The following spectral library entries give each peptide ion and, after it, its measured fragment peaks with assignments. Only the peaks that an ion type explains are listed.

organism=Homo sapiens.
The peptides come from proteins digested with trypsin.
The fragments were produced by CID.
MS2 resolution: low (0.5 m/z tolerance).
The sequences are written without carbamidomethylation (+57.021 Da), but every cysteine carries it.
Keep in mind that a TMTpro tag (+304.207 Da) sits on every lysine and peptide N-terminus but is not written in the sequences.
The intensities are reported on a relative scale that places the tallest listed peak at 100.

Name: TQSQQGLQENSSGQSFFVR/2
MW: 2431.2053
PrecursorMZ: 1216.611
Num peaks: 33
406.40 18 b1
421.42 12 y3
534.42 15 b2
621.52 16 b3
655.50 26 y5
749.62 27 b4
766.66 12 y6-17
840.59 33 y7
877.66 63 b5
927.64 29 y8
934.66 28 b6
1014.72 47 y9
1019.86 15 a7
1047.82 59 b7
1111.74 14 y10-17
1128.84 82 y10
1175.98 61 b8
1239.81 13 y11-18
1257.93 55 y11
1305.01 51 b9
1368.95 25 y12-17
1385.98 75 y12
1386.95 18 y12+i
1419.04 34 b10
1499.06 19 y13
1506.02 17 b11
1556.08 100 y14
1557.08 24 y14+i
1684.14 42 y15
1778.23 17 b14
1795.20 12 y16-17
1812.33 25 y16
1899.26 32 y17
Confidence: firm, 99%

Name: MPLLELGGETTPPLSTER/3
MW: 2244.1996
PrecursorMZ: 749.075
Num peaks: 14
400.56 6 y7^2
405.22 4 y3
492.41 4 y4
558.63 9 b8^2
623.08 8 y12^2 or b9^2
664.66 7 b10-18^2
715.29 100 b11-18^2
724.13 11 b11^2
799.61 45 y7
888.82 10 b5
889.73 6 b5+i
900.63 6 y8
901.71 5 y8+i
1447.03 3 b11
Confidence: firm, 99%

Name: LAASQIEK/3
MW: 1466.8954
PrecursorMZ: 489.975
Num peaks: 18
324.34 9 b4^2
347.25 14 y3^2
379.33 16 b5-18^2
388.42 26 b5^2
402.40 7 y4-18^2
435.81 14 b6-18^2
444.84 100 b6^2
451.42 60 y1
452.38 13 y1+i
484.05 38 p-18^3
509.48 57 b7^2
560.51 9 b3
580.44 79 y2
581.36 12 y2+i
647.51 6 b4
693.52 12 y3
775.60 30 b5
776.55 7 b5+i
Confidence: firm, 99%